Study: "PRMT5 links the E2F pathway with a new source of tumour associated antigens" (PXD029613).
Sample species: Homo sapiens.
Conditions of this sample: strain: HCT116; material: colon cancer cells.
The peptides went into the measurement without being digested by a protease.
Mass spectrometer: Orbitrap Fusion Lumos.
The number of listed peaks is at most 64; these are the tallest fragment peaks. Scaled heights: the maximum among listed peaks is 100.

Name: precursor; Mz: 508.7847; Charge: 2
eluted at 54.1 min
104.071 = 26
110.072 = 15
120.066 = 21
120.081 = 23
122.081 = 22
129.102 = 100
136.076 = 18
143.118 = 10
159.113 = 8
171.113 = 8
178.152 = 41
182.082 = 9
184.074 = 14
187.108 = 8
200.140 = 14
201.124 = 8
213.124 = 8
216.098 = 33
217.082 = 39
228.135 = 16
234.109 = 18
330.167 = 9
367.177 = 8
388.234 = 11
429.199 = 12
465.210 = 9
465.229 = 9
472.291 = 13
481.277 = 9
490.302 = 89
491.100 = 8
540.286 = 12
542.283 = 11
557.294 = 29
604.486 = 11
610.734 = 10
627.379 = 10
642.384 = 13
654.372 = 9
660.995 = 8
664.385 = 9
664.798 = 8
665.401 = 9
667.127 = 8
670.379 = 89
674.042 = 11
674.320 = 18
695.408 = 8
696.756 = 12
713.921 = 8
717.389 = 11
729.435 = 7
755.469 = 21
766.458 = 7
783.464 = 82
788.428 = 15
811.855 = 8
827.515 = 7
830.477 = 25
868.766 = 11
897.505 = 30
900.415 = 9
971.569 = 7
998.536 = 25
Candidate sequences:
  KLAEDILNT (prob. 0.75)
  KPTETLLNT (prob. 0.15)
Peak identities (first sequence):
120.07: y1
213.12: b4-NH3^2
216.10: y2-H2O
217.08: y2-NH3
234.11: y2
330.17: y3-NH3
429.20: int(LAED)
557.29: b5
642.38: a6
670.38: b6
755.47: a7
783.46: b7
897.51: b8